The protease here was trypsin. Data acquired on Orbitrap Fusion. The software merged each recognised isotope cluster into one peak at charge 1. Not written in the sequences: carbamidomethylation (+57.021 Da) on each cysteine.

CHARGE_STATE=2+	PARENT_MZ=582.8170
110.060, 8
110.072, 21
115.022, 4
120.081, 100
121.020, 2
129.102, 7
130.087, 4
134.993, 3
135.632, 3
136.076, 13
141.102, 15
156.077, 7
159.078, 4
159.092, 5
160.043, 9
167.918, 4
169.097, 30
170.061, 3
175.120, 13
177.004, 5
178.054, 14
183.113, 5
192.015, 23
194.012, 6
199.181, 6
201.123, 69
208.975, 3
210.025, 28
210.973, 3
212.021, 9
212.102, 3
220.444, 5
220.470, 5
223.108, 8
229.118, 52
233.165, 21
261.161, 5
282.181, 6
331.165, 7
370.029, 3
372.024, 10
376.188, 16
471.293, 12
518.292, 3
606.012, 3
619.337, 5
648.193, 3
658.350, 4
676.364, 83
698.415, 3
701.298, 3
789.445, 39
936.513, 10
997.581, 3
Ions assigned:
175.120: y1
518.292: y4
619.337: y5
676.364: y6
789.445: y7
936.513: y8
229.118: b2
376.188: b3
658.350: y6-H2O
201.123: a2
159.078: internal-GT
233.165: internal-LF-CO
261.161: internal-LF
120.081: imm(F)
Peptide: DLFIGTTLER (almost certain, 99%)
Modifications: none
Calculated mass: 1163.6186 Da
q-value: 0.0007
Precursor neutral mass: 1163.619 Da
Residues the ladder does not order: D1-L2, T7-E9